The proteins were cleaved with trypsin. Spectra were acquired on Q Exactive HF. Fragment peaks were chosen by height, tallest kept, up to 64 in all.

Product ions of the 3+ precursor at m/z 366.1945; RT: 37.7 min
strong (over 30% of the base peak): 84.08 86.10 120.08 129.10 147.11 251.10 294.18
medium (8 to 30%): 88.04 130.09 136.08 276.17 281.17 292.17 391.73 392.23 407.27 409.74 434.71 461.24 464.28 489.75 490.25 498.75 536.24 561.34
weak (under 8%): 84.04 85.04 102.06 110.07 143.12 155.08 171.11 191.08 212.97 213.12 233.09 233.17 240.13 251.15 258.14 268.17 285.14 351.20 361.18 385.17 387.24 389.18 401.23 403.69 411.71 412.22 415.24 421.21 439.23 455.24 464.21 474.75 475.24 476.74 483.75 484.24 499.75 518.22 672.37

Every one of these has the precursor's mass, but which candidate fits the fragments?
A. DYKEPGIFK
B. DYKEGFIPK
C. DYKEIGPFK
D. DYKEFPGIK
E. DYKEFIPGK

Answer A: DYKEPGIFK. b and y ion matches: 8 for A, 5 for B, 6 for C, 5 for D and 5 for E.

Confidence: almost certain, 99%
Fragment matches: 129.10 = y1-H2O, 86.10 = imm L/I, 84.08 = imm K-NH3, 251.10 = a2, 294.18 = y2, 147.11 = y1, 120.08 = imm F, 88.04 = a1, 136.08 = imm Y, 130.09 = y1-NH3, 464.28 = y4, 561.34 = y5, 536.24 = b4, 281.17 = y5²⁺, 276.17 = y2-H2O, 409.74 = y7²⁺, 407.27 = y3, 268.17 = int PGI, 102.06 = imm E, 240.13 = int KE-H2O, 672.37 = y6-H2O, 401.23 = y7-NH3²⁺, 155.08 = int PG, 412.22 = int KEPG, 518.22 = b4-H2O, 143.12 = int GI-CO, 421.21 = int YKE, 84.04 = imm E-H2O, 258.14 = int KE, 389.18 = b3-H2O, 415.24 = int PGIF, 171.11 = int GI